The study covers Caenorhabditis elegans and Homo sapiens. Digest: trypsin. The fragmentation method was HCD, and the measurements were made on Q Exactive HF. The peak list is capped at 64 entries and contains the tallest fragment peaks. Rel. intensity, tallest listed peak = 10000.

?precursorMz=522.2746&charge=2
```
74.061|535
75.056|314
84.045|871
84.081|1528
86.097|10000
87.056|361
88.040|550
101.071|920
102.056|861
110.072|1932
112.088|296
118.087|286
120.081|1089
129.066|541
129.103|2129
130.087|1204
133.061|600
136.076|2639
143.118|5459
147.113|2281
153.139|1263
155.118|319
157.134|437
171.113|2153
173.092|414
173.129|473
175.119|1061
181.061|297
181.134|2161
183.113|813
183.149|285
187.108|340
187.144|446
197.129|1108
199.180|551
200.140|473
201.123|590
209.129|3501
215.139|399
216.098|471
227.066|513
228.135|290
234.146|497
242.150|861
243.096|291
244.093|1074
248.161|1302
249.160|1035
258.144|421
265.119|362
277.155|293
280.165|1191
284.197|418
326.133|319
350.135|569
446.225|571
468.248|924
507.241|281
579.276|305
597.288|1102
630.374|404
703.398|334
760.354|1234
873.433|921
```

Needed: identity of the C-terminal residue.
Lysine [K].

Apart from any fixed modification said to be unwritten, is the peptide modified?
No, none.

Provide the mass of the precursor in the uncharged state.
1042.535 Da. Working: subtract the proton mass 1.00728 from the m/z, then multiply by 2.

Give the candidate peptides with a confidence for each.
GILYEGYTK, 0.99

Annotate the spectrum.
immonium T 74.061 | immonium E-H2O 84.045 | immonium K-NH3 84.081 | immonium L/I 86.097 | immonium E 102.056 | y1-H2O 129.103 | y1-NH3 130.087 | immonium Y 136.076 | a2 143.118 | y1 147.113 | b2 171.113 | y2 248.161 | int(LY-CO) 249.160 | int(YT) 265.119 | int(LY) 277.155 | b3 284.197 | int(YEG) 350.135 | y4 468.248 | y5-H2O 579.276 | y5 597.288 | y6 760.354 | y7 873.433

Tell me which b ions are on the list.
b2 and b3.

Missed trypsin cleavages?
No missed sites.

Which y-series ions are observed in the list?
y1, y2, y4, y5, y6 and y7.